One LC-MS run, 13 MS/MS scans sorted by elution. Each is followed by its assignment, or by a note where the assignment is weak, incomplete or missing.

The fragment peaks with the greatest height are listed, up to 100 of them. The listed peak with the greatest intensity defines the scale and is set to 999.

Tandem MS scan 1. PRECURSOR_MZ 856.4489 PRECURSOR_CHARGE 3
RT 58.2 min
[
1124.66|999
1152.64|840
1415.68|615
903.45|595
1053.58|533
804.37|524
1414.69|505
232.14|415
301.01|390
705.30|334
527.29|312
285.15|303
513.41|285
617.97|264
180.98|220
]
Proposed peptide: LLRPANYPAGVPGNGSVVVESAGGER isolated at M+1
Est. probability: 60%
Fragment ions: 527.29 b10^2 | 705.30 y7 | 804.37 y8 | 903.45 y9 | 1053.58 b10 | 1124.66 a11 | 1152.64 b11 | 1414.69 y15 | 1415.68 y15 M+1

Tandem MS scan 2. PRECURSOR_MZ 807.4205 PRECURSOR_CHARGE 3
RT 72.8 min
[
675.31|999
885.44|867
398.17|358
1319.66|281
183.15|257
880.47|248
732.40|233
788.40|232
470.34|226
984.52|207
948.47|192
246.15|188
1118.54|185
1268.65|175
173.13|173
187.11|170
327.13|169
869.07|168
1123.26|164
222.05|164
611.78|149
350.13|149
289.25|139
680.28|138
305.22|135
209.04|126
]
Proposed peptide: VVRDYVSESTISVVPIPNDAMK isolated at M+1
Est. probability: 90%
Modified residues: none | Formula: C106H175N27O35S | Protein: Ribonuclease Y (rny, A0A0K2GHX4)
Fragment ions: 187.11 internal VS | 327.13 internal PND | 398.17 internal PNDA | 675.31 y6 | 732.40 b6 | 788.40 y7 | 885.44 y8 | 948.47 b8 | 1118.54 b10-H2O

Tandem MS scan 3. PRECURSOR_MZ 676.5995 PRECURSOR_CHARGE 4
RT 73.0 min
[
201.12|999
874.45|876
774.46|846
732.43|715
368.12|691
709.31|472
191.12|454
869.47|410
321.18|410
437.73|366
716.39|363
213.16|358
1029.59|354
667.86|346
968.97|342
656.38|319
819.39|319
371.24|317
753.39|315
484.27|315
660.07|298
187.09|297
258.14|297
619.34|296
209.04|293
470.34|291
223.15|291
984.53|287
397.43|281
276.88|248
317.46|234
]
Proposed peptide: TVGIVGEHLTGAEMAAAM[Oxidation]TAAFGKPVR isolated at M+2
Est. probability: 40%
Lower-ranked matches: TVGIVGEHLTGAEM[Oxidation]AAAMTAAFGKPVR isolated at M+2 (confidence 20%)
The fragments leave the site open.
Fragment ions, taking the likeliest candidate: 201.12 b2 | 258.14 b3 | 371.24 y3 | 774.46 y7 | 819.39 y16^2

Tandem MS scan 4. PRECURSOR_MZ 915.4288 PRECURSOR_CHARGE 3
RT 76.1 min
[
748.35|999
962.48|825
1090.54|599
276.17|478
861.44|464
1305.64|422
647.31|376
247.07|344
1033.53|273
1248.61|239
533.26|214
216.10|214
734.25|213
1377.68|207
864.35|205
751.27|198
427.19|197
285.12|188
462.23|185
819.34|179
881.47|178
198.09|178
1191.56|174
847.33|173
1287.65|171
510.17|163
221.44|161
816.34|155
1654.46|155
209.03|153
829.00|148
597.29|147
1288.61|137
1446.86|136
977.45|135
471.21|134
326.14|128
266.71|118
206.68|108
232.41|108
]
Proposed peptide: M[Oxidation]DFDNQIISQSAAGGTGATLTNAGETR isolated at M+2
Est. probability: 85%
Modified residues: oxidation on M1 | Formula: C111H180N34O45S | Protein: Iron(III) dicitrate transport protein FecA (fecA, A0A0K2G9R9)
Fragment ions: 198.09 internal SQ-H2O | 216.10 internal SQ | 276.17 y2 | 462.23 y4 | 533.26 y5 | 647.31 y6 | 748.35 y7 | 861.44 y8 | 962.48 y9 | 1033.53 y10 | 1090.54 y11 | 1248.61 y13 | 1287.65 y14-H2O | 1288.61 y14-NH3 | 1305.64 y14

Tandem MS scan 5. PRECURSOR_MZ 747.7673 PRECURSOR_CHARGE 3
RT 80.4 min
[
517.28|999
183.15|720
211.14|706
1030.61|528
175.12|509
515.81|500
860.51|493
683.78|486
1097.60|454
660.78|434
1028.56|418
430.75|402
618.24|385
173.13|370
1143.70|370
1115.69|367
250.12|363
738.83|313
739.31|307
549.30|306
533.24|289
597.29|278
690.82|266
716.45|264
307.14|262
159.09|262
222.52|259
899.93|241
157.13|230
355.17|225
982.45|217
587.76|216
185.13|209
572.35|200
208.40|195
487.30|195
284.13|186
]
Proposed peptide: HRIPLVSGIGLPLIQEPLC[Carbamidomethyl]K isolated at M+1
Est. probability: 90%
Modified residues: carbamidomethylation on C19 | Formula: C102H174N28O26S | Protein: PD-(D/E)XK endonuclease-like domain-containing protein (NITMOv2_2265, A0A0K2GCJ3)
Fragment ions: 307.14 y2 | 430.75 b8^2 | 487.30 b9^2 | 515.81 b10^2 | 517.28 y4 | 549.30 y9^2 | 572.35 b11^2 | 716.45 b6 | 860.51 b8 | 1030.61 b10 | 1097.60 y9 | 1115.69 a11 | 1143.70 b11

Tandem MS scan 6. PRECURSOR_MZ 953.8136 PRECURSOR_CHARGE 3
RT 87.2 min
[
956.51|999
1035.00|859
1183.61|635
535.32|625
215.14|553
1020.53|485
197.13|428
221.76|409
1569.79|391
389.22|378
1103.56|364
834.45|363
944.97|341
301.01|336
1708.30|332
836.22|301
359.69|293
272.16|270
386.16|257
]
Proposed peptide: ITIGTFGTPSSNIEAWYSVNGQPYKK isolated at M+1
Est. probability: 45%
Lower-ranked matches: ITIGTFGTPSSN[Deamidated]IEAWYSVNGQPYKK (confidence 10%)
The extra dalton could be deamidation or an isotope peak.
Fragment ions, taking the likeliest candidate: 197.13 b2-H2O | 215.14 b2 | 272.16 internal TIG | 389.22 internal PYK | 535.32 y4 | 834.45 y7 | 1020.53 y9 | 1183.61 y10 | 1569.79 y13

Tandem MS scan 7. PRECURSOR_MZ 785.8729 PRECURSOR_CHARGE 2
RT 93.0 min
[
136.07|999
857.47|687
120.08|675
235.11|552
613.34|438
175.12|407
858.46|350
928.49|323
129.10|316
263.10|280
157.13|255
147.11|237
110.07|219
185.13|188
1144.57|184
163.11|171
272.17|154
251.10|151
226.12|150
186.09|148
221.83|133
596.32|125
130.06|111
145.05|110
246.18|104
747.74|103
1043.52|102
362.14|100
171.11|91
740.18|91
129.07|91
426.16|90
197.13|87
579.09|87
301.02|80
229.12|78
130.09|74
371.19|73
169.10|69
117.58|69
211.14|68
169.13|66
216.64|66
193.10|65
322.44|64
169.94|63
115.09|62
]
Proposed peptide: DFYTDAPFPPFPR isolated at M+1
Est. probability: 99%
Modified residues: none | Formula: C77H100N16O20 | Protein: Uncharacterized protein (NITMOv2_3138, A0A0K2GG02)
Fragment ions: 120.08 imm. F | 136.07 imm. Y | 169.10 internal AP | 175.12 y1 | 235.11 a2 | 263.10 b2 | 272.17 y2 | 426.16 b3 | 596.32 y5-NH3 | 613.34 y5 | 857.47 y7 | 928.49 y8 | 1043.52 y9 | 1144.57 y10

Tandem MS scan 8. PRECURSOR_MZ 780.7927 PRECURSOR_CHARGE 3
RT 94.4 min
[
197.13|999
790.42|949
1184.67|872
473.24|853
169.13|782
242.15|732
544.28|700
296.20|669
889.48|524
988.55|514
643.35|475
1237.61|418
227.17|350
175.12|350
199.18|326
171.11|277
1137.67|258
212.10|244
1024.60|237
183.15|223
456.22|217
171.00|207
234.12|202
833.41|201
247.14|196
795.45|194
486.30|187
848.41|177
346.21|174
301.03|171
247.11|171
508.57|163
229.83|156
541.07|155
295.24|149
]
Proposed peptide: LIIKDITSASIPVVVFVAPSGGR isolated at M+1
Est. probability: 90%
Modified residues: none | Formula: C108H183N27O30 | Protein: Membrane-bound serine protease (NITMOv2_0376, A0A0K2G882)
Fragment ions: 169.13 internal PV-CO | 171.11 internal VA | 175.12 y1 | 197.13 internal PV | 199.18 a2 | 227.17 b2 | 247.14 internal VF | 296.20 internal PVV | 346.21 internal VVF | 473.24 y5 | 544.28 y6 | 643.35 y7 | 790.42 y8 | 889.48 y9 | 988.55 y10 | 1024.60 b10-H2O | 1184.67 y12

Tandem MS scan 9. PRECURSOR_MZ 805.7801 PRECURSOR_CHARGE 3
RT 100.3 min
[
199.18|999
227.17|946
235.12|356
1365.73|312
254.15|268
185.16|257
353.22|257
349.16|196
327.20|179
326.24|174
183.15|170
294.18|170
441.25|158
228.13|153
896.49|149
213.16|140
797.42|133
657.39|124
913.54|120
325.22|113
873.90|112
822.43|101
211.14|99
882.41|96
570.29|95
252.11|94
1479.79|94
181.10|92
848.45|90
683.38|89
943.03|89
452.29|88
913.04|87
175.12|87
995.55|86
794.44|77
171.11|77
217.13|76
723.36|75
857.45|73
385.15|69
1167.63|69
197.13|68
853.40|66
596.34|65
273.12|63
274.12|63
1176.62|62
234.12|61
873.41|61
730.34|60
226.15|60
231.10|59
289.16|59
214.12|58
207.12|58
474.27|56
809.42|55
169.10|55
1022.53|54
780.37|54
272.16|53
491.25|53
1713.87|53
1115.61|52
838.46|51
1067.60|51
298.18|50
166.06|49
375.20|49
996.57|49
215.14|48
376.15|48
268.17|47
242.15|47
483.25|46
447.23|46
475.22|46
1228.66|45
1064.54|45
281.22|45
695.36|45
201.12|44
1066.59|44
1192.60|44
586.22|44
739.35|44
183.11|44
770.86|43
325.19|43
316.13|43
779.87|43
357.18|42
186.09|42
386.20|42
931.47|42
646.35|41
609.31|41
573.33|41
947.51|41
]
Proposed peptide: ILVINFPHNPTTAVVNLEFFK isolated at M+2
Est. probability: 99%
Modified residues: none | Formula: C116H177N27O29 | Protein: Putative aminotransferase, PLP-dependent (yfdZ, A0A0K2GIQ6)
Fragment ions: 199.18 a2 | 227.17 b2 | 254.15 internal TAV-H2O | 272.16 internal TAV | 294.18 y2 | 326.24 b3 | 327.20 internal VIN | 349.16 internal PHN | 357.18 internal NLE | 375.20 internal INF | 441.25 y3 | 474.27 internal VINF | 570.29 y4 | 573.33 b10^2 | 683.38 y5 | 797.42 y6 | 848.45 y15-H2O^2 | 857.45 y15^2 | 896.49 y7 | 995.55 y8 | 1066.59 y9 | 1067.60 y9 M+1 | 1167.63 y10 | 1365.73 y12 | 1479.79 y13 | 1713.87 y15

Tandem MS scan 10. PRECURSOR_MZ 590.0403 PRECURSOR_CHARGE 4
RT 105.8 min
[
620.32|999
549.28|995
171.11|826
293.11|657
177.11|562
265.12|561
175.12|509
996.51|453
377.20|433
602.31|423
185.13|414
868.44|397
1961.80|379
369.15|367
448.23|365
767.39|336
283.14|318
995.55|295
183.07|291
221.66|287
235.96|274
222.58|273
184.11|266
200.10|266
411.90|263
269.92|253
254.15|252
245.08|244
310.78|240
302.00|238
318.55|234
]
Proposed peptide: AVTSFYNLVYEAQTFATAMAR isolated at M+3
Est. probability: 65%
Lower-ranked matches: AVTSFYN[Deamidated]LVYEAQTFATAMAR isolated at M+2 (confidence 20%)
The extra dalton could be deamidation or an isotope peak.
Protein: Uncharacterized protein (NITMOv2_0252, A0A0K2G6U1)
Fragment ions, taking the likeliest candidate: 171.11 b2 | 175.12 y1 | 200.10 internal AQ | 254.15 b3-H2O | 265.12 internal YE-CO | 293.11 internal YE | 377.20 y3 | 448.23 y4 | 549.28 y5 | 602.31 y6-H2O | 620.32 y6 | 767.39 y7 | 868.44 y8

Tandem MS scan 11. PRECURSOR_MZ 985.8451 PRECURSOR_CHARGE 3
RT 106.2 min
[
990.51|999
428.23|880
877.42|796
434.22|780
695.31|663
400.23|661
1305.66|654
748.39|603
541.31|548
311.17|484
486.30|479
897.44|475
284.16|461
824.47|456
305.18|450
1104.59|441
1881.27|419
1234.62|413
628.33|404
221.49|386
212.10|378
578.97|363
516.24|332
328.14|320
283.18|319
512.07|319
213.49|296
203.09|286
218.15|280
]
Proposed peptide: LAGWISPVPGGVGPM[Oxidation]TIAMLLENTVESAK isolated at M+1
Est. probability: 85%
Lower-ranked matches: LAGWISPVP[Oxidation]GGVGPMTIAMLLENTVESAK isolated at M+1 (confidence 5%)
The fragments leave the site open.
Modified residues: oxidation on M15 | Formula: C132H216N32O40S2 | Protein: Bifunctional protein FolD (folD, A0A0K2G8C4)
Fragment ions, taking the likeliest candidate: 203.09 internal AM | 212.10 internal PGG | 218.15 y2 | 284.16 internal SPV | 305.18 y3 | 311.17 internal VPGG | 400.23 a4 | 428.23 b4 | 434.22 y4 | 541.31 b5 | 628.33 b6 | 748.39 y7 | 824.47 b8 | 877.42 y8 | 990.51 y9 | 1234.62 y11 | 1305.66 y12

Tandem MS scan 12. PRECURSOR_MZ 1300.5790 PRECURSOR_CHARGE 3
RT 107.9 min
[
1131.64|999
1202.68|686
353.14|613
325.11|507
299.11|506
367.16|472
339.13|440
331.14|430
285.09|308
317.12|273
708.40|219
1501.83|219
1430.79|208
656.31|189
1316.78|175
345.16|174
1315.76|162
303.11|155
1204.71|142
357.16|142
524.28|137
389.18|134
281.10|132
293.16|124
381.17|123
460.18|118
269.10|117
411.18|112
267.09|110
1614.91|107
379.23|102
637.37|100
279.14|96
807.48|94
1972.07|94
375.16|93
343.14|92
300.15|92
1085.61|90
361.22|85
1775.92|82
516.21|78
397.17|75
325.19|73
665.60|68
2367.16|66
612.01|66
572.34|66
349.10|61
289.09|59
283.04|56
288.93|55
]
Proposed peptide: SVSEMFMDC[Carbamidomethyl]VMC[Carbamidomethyl]GMC[Carbamidomethyl]TPVC[Carbamidomethyl]IADIAPNLVALYVSR isolated at M+3
Est. probability: 90%
Modified residues: carbamidomethylation on C9, carbamidomethylation on C12, carbamidomethylation on C15 and carbamidomethylation on C19 | Formula: C164H266N42O51S8 | Protein: Ferredoxin (NITMOv2_0694, A0A0K2G870)
Fragment ions: 300.15 internal IAD | 325.19 internal PNL | 345.16 internal C[Carbamidomethyl]IA | 349.10 internal MC[Carbamidomethyl]G | 357.16 internal PVC[Carbamidomethyl] | 361.22 y3 | 460.18 internal C[Carbamidomethyl]IAD | 516.21 b5-H2O | 524.28 y4 | 637.37 y5 | 656.31 internal PVC[Carbamidomethyl]IAD | 708.40 y6 | 807.48 y7 | 1131.64 y10 | 1202.68 y11 | 1315.76 y12 | 1316.78 y12 M+1 | 1430.79 y13 | 1501.83 y14 | 1614.91 y15

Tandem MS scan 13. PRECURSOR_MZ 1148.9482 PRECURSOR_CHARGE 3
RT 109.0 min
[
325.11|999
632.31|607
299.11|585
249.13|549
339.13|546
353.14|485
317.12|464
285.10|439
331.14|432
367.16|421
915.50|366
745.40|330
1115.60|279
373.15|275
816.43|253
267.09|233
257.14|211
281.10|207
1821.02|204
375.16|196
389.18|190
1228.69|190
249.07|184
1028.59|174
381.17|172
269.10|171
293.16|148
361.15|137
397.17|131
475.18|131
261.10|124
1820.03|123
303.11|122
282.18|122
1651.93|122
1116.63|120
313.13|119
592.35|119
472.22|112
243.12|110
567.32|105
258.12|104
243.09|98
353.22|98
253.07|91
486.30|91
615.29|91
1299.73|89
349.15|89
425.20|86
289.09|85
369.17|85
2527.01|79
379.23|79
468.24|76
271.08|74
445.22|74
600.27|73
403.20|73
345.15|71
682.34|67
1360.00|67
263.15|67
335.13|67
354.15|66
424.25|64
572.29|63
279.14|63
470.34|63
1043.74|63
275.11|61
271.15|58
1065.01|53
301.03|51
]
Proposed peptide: AWDVQPGDVVVDLTGAPAPIAAALSIVALPWSSR isolated at M+2
Est. probability: 90%
Modified residues: none | Formula: C158H248N40O46 | Protein: Csm6 6H domain-containing protein (NITMOv2_4618, A0A0K2GJ71)
Fragment ions: 258.12 b2 | 282.18 internal API | 345.15 a3 | 353.22 internal APIA | 361.15 internal WSS | 369.17 internal PGDV | 373.15 b3 | 379.23 internal PAPI | 424.25 internal PIAAA | 468.24 internal PGDVV | 472.22 b4 | 600.27 b5 | 615.29 y5-NH3 | 632.31 y5 | 745.40 y6 | 816.43 y7 | 915.50 y8 | 1028.59 y9 | 1115.60 y10 | 1228.69 y11 | 1299.73 y12 | 1651.93 y16 | 1820.03 y18 | 1821.02 y18 M+1

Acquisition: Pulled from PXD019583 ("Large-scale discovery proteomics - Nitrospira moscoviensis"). Sample from Nitrospira moscoviensis. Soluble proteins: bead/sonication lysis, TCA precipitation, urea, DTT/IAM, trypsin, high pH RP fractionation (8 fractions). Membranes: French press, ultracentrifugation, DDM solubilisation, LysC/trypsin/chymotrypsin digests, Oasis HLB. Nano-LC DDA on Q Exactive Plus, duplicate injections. The sample: run type: fraction series; strain: M-1; genome: NZ_CP011801.1; material: cells; medium: NOB mineral salts medium with nitrite; setting: membrane bioreactor, steady state; extract: soluble protein fraction, high pH reversed-phase fractionated; fraction: high pH fraction 8. Enzyme used for proteolysis: trypsin.